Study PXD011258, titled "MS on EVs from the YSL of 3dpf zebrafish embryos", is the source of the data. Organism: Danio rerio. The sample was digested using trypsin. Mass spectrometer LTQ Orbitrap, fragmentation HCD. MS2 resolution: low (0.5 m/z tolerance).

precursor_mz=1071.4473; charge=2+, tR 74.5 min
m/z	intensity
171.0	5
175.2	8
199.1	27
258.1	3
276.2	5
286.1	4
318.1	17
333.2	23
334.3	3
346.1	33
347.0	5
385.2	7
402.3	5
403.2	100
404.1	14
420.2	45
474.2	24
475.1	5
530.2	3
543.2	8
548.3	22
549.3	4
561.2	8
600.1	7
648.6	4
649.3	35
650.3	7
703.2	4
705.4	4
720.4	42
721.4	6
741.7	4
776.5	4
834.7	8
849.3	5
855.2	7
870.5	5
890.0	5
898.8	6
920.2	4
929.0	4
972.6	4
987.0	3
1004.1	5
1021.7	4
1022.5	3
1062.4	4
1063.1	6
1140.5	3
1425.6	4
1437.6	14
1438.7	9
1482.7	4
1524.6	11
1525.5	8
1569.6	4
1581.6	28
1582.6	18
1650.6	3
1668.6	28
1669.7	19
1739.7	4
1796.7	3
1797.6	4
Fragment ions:
175.2  y1 +R
403.2  y3 +P[+15.9949]D
649.3  y5 +MD
720.4  y6 +A
1581.6  y13
1668.6  y14 +S
834.7  y14^2
1796.7  y15 +Q
898.8  y15^2
346.1  b3 +[+42.0106]-MAT
474.2  b4 +Q
561.2  b5 +S
920.2  b8 +DLM
1739.7  b15
385.2  y3-H2O
703.2  y6-NH3
1650.6  y14-H2O
543.2  b5-H2O
318.1  a3
1062.4  p-H2O^2
404.1  y3 M+1
475.1  b4 M+1
650.3  y5 M+1
721.4  y6 M+1
1582.6  y13 M+1
1669.7  y14 M+1
Sequence: [+42.0106]-MATQSDLMELEMAMDP[+15.9949]DR (65%) / [+42.0106]-MATQSDLMELEMAM[+15.9949]DPDR (25%)
The site of the modification is ambiguous.